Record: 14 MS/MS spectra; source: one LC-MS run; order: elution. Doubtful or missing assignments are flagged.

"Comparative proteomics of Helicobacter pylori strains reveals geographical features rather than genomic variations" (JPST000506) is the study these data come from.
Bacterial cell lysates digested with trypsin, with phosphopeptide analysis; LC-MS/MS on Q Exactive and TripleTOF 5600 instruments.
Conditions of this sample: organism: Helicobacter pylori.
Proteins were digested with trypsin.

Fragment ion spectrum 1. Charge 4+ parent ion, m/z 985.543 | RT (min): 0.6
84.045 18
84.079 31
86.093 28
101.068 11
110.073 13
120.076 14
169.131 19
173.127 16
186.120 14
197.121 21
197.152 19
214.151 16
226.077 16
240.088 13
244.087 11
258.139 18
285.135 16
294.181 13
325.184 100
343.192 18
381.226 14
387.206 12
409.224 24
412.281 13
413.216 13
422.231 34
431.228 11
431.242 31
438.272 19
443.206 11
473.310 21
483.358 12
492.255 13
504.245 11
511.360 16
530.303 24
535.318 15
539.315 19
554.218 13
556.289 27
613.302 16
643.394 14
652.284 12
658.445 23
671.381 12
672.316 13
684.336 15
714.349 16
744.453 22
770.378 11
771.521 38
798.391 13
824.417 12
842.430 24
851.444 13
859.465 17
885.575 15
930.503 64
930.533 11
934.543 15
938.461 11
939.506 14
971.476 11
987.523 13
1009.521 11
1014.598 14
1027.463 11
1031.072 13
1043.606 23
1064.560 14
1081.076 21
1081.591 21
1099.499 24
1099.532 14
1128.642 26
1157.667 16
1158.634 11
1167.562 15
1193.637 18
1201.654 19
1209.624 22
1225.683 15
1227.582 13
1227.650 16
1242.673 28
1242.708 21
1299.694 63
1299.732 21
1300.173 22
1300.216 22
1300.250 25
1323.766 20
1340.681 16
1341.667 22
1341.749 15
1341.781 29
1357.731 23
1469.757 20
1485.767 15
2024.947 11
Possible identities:
#1 [+57.0215]-KLIVFLNENNVPVQLTSISAPEHKFEGLTQIFQK (prob. 45%)
#2 K[+57.0215]LIVFLNENNVPVQLTSISAPEHKFEGLTQIFQK (prob. 40%)
#3 other (prob. 15%)
Positional isomers that this scan does not fully resolve.
Species: Helicobacter pylori
Observed mass: 3938.143 Da
Annotated peaks for the leading candidate: 325.184 is PVQ internal | 930.503 is y16^2+ | 1299.694 is y23^2+ | 771.521 is b6 | 422.231 is y3 | 84.079 is Imm-K-NH3 | 1242.673 is b10 | 556.289 is b9-NH3^2+ | 1128.642 is b9 | 842.430 is y14-H2O^2+ | 658.445 is b5 | 1300.216 is y23^2+ M+1 | 473.310 is LIVF internal | 1081.591 is y19^2+ M+1 | 1081.076 is y19^2+ | 1323.766 is b11-H2O | 438.272 is PVQL internal | 539.315 is PVQLT internal | 1201.654 is y21^2+ | 258.139 is y2-NH3 | 343.192 is QLT internal | 1193.637 is y10-NH3 | 84.045 is Imm-E-H2O | 511.360 is b4 | 1340.681 is y24-NH3^2+ | 934.543 is y8 | 1225.683 is b10-NH3 | 535.318 is y4 | 885.575 is b7 | 1341.749 is b11 | 1014.598 is b8 | 186.120 is b1 | 851.444 is y14^2+ | 110.073 is Imm-H | 412.281 is b3 | 492.255 is PEHK internal | 671.381 is b11^2+ | 483.358 is a4 | 504.245 is FLNE internal | 101.068 is Imm-Q

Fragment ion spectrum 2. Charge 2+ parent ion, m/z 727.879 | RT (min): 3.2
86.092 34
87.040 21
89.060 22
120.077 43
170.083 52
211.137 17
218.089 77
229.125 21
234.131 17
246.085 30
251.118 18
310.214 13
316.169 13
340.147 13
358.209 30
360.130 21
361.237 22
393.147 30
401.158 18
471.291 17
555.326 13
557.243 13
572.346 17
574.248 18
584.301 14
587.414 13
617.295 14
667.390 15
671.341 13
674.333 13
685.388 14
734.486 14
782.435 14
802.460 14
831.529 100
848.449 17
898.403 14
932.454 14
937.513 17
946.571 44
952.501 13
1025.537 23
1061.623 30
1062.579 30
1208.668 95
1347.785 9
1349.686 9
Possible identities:
#1 NMFDDPFILTIK via the M+1 peak (prob. 99%)
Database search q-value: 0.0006
Species: Helicobacter pylori
Observed mass: 1453.743 Da (M+1 peak)
Annotated peaks: 831.529 is y7 | 1208.668 is y10 | 218.089 is a2 | 946.571 is y8 | 246.085 is b2 | 358.209 is PFI internal | 393.147 is b3 | 1061.623 is y9 | 361.237 is y3 | 572.346 is PFILT internal | 471.291 is PFIL internal | 734.486 is y6 | 587.414 is y5

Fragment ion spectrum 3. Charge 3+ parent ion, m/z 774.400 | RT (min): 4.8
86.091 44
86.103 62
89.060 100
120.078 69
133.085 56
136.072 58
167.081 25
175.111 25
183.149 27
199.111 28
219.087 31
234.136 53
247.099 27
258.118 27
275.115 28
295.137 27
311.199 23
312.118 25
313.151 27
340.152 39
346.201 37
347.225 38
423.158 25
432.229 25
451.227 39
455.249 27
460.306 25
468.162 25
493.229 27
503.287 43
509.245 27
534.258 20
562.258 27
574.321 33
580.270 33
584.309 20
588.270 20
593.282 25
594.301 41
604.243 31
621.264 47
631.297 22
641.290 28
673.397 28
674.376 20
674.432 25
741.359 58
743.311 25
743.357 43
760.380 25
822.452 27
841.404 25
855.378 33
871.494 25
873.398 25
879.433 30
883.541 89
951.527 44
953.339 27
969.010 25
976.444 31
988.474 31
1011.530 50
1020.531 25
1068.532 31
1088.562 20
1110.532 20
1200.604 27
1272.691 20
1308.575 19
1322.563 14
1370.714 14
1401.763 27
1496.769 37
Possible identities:
#1 VSLSIEQYEAIHEAYQILSK (prob. 90%)
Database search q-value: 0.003
Species: Helicobacter pylori
Observed mass: 2320.178 Da
Termini: one end was not made by the enzyme
Annotated peaks: 741.359 is b13-H2O^2+ | 234.136 is y2 | 1011.530 is y17^2+ | 951.527 is y8 | 347.225 is y3 | 822.452 is y7 | 1401.763 is y12 | 460.306 is y4 | 1088.562 is y9 | 1272.691 is y11 | 1370.714 is b12

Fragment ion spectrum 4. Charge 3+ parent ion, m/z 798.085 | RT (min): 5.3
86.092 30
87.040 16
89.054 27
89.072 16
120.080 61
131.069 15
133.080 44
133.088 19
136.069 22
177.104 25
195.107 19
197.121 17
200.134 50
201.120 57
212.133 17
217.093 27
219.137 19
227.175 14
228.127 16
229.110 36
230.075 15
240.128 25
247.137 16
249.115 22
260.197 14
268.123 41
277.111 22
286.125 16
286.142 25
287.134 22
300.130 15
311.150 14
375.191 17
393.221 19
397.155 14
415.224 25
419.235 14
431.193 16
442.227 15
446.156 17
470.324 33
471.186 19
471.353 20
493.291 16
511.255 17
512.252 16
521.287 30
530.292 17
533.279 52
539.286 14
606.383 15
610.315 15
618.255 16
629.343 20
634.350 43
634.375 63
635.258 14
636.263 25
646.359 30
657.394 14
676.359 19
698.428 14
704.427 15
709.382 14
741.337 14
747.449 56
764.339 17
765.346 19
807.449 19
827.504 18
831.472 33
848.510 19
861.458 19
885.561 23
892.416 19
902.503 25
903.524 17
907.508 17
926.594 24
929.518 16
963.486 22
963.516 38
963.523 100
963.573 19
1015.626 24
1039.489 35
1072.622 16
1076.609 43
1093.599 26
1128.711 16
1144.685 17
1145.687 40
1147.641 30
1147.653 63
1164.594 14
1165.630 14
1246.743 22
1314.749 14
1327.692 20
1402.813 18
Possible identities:
#1 NLFETSGLESGELLAK[+57.0215]LPFNR (prob. 40%)
#2 other (prob. 60%)
Observed mass: 2391.233 Da
Annotated peaks: 120.080 is Imm-F | 533.279 is y4 | 200.134 is a2 | 831.472 is y6 | 86.092 is Imm-L/I | 646.359 is y5 | 902.503 is y7 | 1015.626 is y8 | 629.343 is y5-NH3 | 375.191 is b3 | 228.127 is b2 | 1128.711 is y9 | 1314.749 is y11

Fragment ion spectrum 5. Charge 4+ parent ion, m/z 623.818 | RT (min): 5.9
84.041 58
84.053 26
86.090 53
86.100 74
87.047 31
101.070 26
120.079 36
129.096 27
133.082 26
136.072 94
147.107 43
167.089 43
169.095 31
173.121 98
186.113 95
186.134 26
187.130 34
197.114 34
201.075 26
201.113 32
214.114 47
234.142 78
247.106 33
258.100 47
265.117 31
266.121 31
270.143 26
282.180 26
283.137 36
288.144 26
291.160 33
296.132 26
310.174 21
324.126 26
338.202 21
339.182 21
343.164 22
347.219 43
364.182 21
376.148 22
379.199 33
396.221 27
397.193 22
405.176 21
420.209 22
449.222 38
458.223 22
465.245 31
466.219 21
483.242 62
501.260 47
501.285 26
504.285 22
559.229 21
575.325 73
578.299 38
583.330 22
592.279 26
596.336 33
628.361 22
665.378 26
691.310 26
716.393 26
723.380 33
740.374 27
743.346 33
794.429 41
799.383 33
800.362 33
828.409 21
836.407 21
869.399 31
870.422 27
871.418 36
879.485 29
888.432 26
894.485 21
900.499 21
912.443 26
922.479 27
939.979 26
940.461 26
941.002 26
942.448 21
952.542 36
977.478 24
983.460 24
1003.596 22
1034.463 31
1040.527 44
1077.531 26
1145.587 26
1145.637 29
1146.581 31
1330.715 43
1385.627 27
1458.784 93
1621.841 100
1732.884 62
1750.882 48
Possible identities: unassigned
Observed mass: 2491.243 Da

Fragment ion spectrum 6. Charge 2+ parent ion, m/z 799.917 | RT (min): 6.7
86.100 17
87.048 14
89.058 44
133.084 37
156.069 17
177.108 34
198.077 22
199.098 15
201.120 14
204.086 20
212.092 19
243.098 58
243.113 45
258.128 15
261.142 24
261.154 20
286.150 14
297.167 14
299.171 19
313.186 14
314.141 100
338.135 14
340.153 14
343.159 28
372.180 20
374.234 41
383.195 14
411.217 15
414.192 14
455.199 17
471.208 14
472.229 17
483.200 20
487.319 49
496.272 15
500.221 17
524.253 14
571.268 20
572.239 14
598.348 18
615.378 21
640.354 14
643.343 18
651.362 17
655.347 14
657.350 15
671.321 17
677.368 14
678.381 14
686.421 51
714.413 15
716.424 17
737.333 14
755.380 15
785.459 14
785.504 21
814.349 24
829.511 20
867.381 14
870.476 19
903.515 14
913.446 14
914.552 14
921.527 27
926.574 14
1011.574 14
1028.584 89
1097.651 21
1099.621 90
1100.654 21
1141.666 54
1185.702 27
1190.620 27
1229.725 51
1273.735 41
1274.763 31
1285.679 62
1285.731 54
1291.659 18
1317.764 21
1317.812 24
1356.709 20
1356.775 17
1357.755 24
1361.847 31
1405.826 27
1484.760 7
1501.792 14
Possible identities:
#1 [+57.0215]-ANAWANEVAQILGGK (prob. 70%)
#2 other (prob. 30%)
Observed mass: 1597.819 Da
Annotated peaks: 314.141 is b3 | 1099.621 is y11 | 1028.584 is y10 | 1285.679 is y12 | 686.421 is y7 | 487.319 is y5 | 243.113 is b2 | 374.234 is y4 | 343.159 is NEV internal | 814.349 is b7 | 615.378 is y6 | 785.504 is y8 | 483.200 is b4-NH3 | 261.154 is y3 | 571.268 is b5 | 1356.709 is y13 | 299.171 is VAQ internal | 643.343 is y12^2+ | 598.348 is y6-NH3 | 472.229 is a4 | 500.221 is b4 | 313.186 is AQI internal | 913.446 is b8 | 914.552 is y9 | 414.192 is ANEV internal | 1011.574 is y10-NH3 | 286.150 is a3

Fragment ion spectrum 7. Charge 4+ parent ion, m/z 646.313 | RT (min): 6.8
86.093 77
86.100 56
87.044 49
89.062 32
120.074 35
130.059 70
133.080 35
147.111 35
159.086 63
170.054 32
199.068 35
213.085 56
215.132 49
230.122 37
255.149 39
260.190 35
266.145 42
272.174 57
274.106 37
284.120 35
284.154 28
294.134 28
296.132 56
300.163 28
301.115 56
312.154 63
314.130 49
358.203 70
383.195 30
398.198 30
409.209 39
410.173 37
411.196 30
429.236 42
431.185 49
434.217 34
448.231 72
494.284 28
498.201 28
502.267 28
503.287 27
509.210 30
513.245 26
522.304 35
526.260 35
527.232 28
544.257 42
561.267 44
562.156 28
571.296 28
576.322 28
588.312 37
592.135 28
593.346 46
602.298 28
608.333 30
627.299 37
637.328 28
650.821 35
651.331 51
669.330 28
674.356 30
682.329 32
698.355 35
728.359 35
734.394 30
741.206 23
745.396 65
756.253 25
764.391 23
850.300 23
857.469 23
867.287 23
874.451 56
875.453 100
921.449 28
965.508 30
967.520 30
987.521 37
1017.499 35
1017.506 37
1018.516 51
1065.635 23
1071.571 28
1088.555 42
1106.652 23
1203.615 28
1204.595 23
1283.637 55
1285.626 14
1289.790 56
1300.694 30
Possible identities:
#1 SNQTLGFEC[+57.0215]FLGPLPADSAFAPNK via the M+1 peak (prob. 85%)
#2 other (prob. 15%)
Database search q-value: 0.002
Species: Helicobacter pylori
Observed mass: 2581.223 Da (M+1 peak)
Annotated peaks: 358.203 is y3 | 1018.516 is y10 M+1 | 431.185 is b4 | 215.132 is y4^2+ | 544.257 is b5 | 429.236 is y4 | 1017.499 is y10 | 147.111 is y1 | 526.260 is b5-H2O | 734.394 is y7 | 576.322 is y5 | 527.232 is b5-NH3 | 764.391 is y15-NH3^2+

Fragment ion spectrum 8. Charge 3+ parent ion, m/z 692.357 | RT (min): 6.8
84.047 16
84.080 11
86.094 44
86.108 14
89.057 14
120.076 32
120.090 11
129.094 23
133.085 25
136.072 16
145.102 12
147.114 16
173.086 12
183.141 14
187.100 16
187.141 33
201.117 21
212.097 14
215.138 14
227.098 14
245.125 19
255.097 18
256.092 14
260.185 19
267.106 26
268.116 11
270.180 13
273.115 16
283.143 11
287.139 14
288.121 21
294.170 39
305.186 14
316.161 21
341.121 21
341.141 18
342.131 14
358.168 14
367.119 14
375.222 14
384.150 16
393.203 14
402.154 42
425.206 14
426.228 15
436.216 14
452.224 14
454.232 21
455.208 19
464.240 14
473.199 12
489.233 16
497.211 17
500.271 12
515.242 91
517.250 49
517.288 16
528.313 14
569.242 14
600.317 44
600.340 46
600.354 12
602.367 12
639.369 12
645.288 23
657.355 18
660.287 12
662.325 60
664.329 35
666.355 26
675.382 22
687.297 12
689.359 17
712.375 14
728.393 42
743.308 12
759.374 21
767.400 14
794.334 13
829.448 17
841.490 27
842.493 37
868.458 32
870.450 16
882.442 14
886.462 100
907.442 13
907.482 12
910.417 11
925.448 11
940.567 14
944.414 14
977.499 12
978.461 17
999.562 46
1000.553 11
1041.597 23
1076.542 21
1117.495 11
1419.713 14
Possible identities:
#1 [+57.0215]-NTEIFPFAVLGTQPQDLK (prob. 70%)
#2 other (prob. 30%)
Observed mass: 2074.049 Da
Annotated peaks: 886.462 is y8 | 515.242 is b4 | 662.325 is b5 | 600.340 is y5 | 999.562 is y9 | 86.094 is Imm-L/I | 728.393 is y6 | 402.154 is b3 | 868.458 is y8-H2O | 645.288 is b5-NH3 | 1076.542 is b9 | 759.374 is b6 | 454.232 is PQDL internal | 316.161 is PFA internal | 245.125 is a2 | 341.141 is PQD internal | 829.448 is y7 | 84.047 is Imm-E-H2O | 147.114 is y1 | 273.115 is b2 | 384.150 is b3-H2O | 287.139 is GTQ internal | 528.313 is PFAVL internal | 256.092 is b2-NH3 | 375.222 is y3 | 270.180 is VLG internal | 500.271 is y9^2+ | 977.499 is b8 | 1000.553 is y9 M+1 | 84.080 is Imm-K-NH3

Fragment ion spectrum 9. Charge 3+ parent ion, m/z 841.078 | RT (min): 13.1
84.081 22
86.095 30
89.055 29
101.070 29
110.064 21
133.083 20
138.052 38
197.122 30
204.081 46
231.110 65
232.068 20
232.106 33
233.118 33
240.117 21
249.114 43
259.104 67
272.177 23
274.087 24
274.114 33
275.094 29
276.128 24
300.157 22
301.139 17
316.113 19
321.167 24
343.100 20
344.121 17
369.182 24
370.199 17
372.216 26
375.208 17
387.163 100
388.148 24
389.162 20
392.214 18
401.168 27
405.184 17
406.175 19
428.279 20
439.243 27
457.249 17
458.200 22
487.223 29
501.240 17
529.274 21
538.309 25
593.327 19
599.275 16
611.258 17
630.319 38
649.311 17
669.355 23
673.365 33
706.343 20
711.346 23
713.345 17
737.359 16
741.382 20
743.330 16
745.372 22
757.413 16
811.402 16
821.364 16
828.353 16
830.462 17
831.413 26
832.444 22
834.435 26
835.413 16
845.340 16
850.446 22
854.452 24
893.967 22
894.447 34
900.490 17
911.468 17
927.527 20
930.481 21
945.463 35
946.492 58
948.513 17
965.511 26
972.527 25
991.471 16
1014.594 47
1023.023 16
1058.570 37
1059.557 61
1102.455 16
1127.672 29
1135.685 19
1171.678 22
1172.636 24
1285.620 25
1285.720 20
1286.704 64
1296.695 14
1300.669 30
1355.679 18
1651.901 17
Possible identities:
#1 EFQAC[+57.0215]VSWNIN[+0.9840]LLDSLTHASSK (prob. 45%)
#2 EFQAC[+57.0215]VSWN[+0.9840]INLLDSLTHASSK (prob. 25%)
#3 EFQAC[+57.0215]VSWNINLLDSLTHASSK via the M+1 peak (prob. 10%)
#4 other (prob. 20%)
Observed mass: 2520.212 Da
Annotated peaks for the leading candidate: 387.163 is b3-H2O | 259.104 is b2-H2O | 1286.704 is y12 | 249.114 is a2 | 630.319 is y6 | 1058.570 is y10 | 945.463 is y9 | 86.095 is Imm-L/I | 101.070 is Imm-Q | 439.243 is SLTH internal | 372.216 is y7^2+ | 321.167 is y3 | 388.148 is b3-NH3 | 458.200 is b4-H2O | 84.081 is Imm-K-NH3 | 850.446 is y15^2+ | 893.967 is y16^2+ | 1171.678 is y11 | 529.274 is y5 | 392.214 is y4 | 405.184 is b3 | 375.208 is y4-NH3 | 830.462 is y8 | 757.413 is y14^2+ | 835.413 is parent-NH3^3+

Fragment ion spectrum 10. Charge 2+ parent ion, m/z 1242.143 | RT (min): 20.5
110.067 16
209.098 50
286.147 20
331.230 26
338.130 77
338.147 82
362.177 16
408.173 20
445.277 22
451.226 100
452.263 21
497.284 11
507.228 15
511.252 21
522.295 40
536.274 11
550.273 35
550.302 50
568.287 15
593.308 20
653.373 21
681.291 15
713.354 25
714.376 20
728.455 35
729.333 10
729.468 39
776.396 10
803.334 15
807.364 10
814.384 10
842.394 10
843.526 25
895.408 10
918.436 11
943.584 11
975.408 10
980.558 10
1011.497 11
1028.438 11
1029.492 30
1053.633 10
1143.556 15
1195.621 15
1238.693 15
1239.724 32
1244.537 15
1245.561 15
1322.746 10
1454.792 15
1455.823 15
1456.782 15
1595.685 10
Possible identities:
#1 AHELVYEWDTPAQVDGILNALK via the M+1 peak (prob. 70%)
#2 AHELVYEWDTPAKVDGILNALK via the M+1 peak (prob. 30%)
The evidence is split between these peptides.
Observed mass: 2482.271 Da (M+1 peak)
Annotated peaks for the leading candidate: 451.226 is b4 | 338.147 is b3 | 209.098 is b2 | 550.302 is b5 | 522.295 is a5 | 729.468 is y7 M+1 | 728.455 is y7 | 331.230 is y3 | 713.354 is b6 | 843.526 is y8 | 445.277 is y4 | 511.252 is PAQVD internal | 1143.556 is b9 | 1238.693 is y12 | 1244.537 is b10 | 1245.561 is b10 M+1 | 1454.792 is y14 | 1028.438 is b8 | 842.394 is b7 | 1053.633 is y10-NH3 | 1322.746 is y13-NH3

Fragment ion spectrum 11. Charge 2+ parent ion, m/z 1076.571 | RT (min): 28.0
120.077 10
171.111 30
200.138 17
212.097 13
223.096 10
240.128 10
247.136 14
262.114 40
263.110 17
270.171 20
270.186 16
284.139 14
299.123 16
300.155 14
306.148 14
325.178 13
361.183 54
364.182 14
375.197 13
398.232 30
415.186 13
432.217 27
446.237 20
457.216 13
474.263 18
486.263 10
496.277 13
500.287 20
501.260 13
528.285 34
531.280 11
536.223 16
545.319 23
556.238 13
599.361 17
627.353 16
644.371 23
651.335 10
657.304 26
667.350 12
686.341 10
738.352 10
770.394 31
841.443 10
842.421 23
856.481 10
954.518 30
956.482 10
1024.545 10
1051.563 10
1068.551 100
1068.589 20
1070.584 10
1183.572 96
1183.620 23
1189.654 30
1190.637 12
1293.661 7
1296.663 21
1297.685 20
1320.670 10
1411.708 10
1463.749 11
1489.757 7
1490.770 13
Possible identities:
#1 VAVFNLPNLN[+0.9840]NLAITSYMR via the M+1 peak (prob. 90%)
Species: Helicobacter pylori
Observed mass: 2151.127 Da (M+1 peak)
Annotated peaks: 1068.551 is y9 | 1183.572 is y10 | 361.183 is VFN internal | 770.394 is y6 | 171.111 is b2 | 954.518 is y8 | 657.304 is y5 | 644.371 is b6 | 1296.663 is y11 | 1297.685 is y11 M+1 | 270.186 is b3 | 627.353 is b6-NH3 | 306.148 is y2 | 375.197 is FNL internal | 556.238 is y4 | 1490.770 is y13-NH3 | 667.350 is PNLN[+0.9840]NL internal | 531.280 is b5 | 841.443 is y7 | 1051.563 is y9-NH3 | 1489.757 is y13-H2O | 1293.661 is b12-NH3

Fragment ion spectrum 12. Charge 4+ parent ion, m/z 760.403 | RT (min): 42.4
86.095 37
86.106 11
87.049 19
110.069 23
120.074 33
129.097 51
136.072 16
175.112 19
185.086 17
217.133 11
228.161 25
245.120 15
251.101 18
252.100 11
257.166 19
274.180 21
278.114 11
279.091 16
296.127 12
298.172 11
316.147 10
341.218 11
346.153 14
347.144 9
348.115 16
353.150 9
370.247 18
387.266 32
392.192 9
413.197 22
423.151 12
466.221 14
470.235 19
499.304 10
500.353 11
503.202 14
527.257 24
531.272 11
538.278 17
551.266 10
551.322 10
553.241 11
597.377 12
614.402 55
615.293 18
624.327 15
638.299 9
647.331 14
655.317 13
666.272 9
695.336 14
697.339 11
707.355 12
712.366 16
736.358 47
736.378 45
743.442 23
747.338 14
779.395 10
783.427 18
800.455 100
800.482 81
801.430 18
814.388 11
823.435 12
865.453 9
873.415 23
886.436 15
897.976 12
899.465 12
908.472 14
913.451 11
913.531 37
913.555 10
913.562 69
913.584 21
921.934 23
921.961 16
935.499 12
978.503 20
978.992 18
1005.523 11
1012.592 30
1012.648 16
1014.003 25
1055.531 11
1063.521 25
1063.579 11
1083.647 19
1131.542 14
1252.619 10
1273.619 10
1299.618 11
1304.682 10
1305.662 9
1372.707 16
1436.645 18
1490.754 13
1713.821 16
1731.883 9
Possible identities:
#1 SPLDNKPFEEYLH[+57.0215]SQIAVIGENILVR (prob. 35%)
#2 SPLDNKPFE[+57.0215]EYLHSQIAVIGENILVR (prob. 10%)
#3 SPLDNKPFEE[+57.0215]YLHSQIAVIGENILVR (prob. 10%)
#4 SPLDNK[+57.0215]PFEEYLHSQIAVIGENILVR (prob. 5%)
#5 other (prob. 40%)
Positional isomers that this scan does not fully resolve.
Observed mass: 3037.583 Da
Annotated peaks for the leading candidate: 800.455 is y7 | 614.402 is y5 | 86.095 is Imm-L/I | 387.266 is y3 | 1012.592 is y9 | 1014.003 is b17^2+ | 1063.521 is b18^2+ | 527.257 is b5 | 110.069 is Imm-H | 743.442 is y6 | 921.934 is b15^2+ | 413.197 is b4 | 274.180 is y2 | 978.503 is b16^2+ | 1083.647 is y10 | 257.166 is y2-NH3 | 175.112 is y1 | 370.247 is y3-NH3 | 978.992 is b16^2+ M+1 | 783.427 is y7-NH3 | 185.086 is b2 | 655.317 is b6 | 597.377 is y5-NH3 | 899.465 is b8 | 500.353 is y4 | 814.388 is b13^2+ | 913.451 is b15-NH3^2+ | 298.172 is b3 | 341.218 is NIL internal | 1005.523 is b17-NH3^2+ | 913.555 is y8 | 1304.682 is y22-H2O^2+ | 638.299 is b6-NH3 | 666.272 is PFEEY internal

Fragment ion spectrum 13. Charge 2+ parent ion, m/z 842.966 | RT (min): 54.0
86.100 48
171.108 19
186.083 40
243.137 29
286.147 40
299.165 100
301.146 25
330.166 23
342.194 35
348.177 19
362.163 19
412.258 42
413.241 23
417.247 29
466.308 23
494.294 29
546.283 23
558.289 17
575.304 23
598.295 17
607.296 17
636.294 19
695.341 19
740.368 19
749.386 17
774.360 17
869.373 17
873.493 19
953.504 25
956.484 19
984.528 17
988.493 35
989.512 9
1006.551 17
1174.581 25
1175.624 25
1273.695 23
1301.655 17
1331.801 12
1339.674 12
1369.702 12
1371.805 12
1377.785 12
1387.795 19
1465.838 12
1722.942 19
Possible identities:
#1 [+57.0215]-AGILVWDLITEVNGK (prob. 70%)
#2 other (prob. 30%)
Observed mass: 1683.917 Da
Annotated peaks: 299.165 is b3 | 412.258 is b4 | 186.083 is b2 | 988.493 is y9 | 342.194 is DLI internal | 417.247 is y4 | 301.146 is y3-NH3 | 1174.581 is y10 | 546.283 is y5 | 330.166 is TEV internal | 1273.695 is y11 | 873.493 is y8 | 1369.702 is y12-NH3 | 989.512 is y9 M+1

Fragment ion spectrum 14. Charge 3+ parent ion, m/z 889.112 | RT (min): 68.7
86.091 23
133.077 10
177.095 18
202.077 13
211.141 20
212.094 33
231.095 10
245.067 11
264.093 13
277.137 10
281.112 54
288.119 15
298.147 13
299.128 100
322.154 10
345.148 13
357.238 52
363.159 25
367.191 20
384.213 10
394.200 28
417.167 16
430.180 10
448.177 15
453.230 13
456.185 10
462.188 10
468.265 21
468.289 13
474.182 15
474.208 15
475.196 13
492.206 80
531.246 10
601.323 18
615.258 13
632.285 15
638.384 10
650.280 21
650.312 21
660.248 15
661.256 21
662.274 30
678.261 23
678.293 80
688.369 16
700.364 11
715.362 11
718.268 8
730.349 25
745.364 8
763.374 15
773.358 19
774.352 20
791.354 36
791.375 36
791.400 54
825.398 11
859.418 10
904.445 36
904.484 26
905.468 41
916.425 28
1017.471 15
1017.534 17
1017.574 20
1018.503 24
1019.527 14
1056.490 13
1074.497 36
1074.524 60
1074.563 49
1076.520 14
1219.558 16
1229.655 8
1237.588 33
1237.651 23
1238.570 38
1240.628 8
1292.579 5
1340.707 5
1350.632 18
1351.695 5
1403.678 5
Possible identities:
#1 [+57.0215]-FGTEWIILPNSLYGTWEDEPIK (prob. 45%)
#2 [+57.0215]-FGTEWIILPNSLYGTWEDEPLK (prob. 25%)
#3 other (prob. 30%)
These differ only by I and L, which have the same mass.
Observed mass: 2664.314 Da
Annotated peaks for the leading candidate: 299.128 is PNS internal | 492.206 is b4 | 678.293 is b5 | 357.238 is y3 | 791.375 is b6 | 904.445 is b7 | 1074.497 is y9 | 1237.588 is y10 | 916.425 is y7 | 363.159 is b3 | 730.349 is y6 | 650.280 is a5 | 773.358 is b6-H2O | 601.323 is y5 | 177.095 is a1 | 1350.632 is y11 | 1017.534 is b8 | 1219.558 is y10-H2O | 417.167 is TEW internal | 1017.471 is y8 | 288.119 is GTE internal | 660.248 is b5-H2O | 474.208 is b4-H2O | 763.374 is a6 | 345.148 is b3-H2O | 1056.490 is y9-H2O | 468.289 is y4-H2O